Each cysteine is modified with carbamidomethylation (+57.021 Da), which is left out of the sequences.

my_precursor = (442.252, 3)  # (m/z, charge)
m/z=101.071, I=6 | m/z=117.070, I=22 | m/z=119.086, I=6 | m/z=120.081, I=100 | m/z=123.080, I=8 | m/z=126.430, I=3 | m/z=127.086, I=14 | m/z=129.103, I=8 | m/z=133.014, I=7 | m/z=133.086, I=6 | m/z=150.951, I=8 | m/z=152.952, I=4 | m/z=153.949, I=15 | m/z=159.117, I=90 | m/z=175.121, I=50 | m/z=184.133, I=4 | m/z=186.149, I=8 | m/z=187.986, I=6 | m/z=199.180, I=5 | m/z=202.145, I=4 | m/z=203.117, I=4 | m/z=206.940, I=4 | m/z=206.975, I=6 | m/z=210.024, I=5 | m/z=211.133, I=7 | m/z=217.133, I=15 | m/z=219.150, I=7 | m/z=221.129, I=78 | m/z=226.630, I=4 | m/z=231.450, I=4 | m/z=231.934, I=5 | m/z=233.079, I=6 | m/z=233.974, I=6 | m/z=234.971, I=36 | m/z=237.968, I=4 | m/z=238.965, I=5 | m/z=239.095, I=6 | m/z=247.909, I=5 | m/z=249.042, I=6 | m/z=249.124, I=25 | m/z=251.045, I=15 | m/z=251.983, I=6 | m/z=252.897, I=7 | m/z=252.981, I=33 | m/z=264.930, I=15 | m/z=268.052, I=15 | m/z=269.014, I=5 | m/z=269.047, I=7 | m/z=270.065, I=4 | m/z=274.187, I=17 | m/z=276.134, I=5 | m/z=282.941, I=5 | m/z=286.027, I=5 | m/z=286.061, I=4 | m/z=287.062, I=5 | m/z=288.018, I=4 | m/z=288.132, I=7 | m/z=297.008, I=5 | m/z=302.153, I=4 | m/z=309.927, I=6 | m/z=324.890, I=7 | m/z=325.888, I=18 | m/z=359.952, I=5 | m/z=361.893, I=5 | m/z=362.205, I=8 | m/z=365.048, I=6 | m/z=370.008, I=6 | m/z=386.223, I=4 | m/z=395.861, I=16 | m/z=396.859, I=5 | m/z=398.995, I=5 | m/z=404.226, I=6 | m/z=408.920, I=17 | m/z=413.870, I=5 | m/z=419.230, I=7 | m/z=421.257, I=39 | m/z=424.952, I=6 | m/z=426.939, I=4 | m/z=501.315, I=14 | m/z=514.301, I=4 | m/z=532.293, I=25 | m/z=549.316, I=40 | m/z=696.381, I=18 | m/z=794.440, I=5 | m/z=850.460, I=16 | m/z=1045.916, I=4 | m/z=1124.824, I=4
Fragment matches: 175.121 = y1 +R, 274.187 = y2 +V, 421.257 = y3 +F, 211.133 = y3++, 549.316 = y4 +Q, 696.381 = y5 +F, 850.460 = y7 +GP, 249.124 = b2 +TF, 362.205 = b3 +L, 404.226 = y3-NH3, 532.293 = y4-NH3, 514.301 = b5-H2O, 221.129 = a2, 302.153 = internal GPF, 101.071 = immonium Q, 120.081 = immonium F
Peptide candidates:
1. TFLLGPFQFVR, probability 0.99
Elemental formula: C66H97N15O14
Share of listed intensity explained: 41%
Species: Homo sapiens
Neutral mass: 1323.734 Da

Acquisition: The specimen is from Homo sapiens. Recorded for this sample: material: ejaculated spermatozoa. The peptides result from digestion with trypsin. MS/MS fragmentation: HCD.